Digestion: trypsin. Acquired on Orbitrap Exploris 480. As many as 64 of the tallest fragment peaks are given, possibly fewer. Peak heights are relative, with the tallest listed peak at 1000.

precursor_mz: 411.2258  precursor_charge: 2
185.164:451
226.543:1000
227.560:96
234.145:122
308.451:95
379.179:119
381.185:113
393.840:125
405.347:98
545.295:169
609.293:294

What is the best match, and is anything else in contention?
LVEVM[Oxidation]SK
Estimated probability: 0.98
Alternative assignments: none in contention

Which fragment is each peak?
234.145 -> y2; 381.185 -> y3; 609.293 -> y5; 545.295 -> y5-CH4SO; 185.164 -> a2

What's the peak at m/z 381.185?
Peak m/z 381.185 -> y3: the last 3 residues (MSK), charge 1+.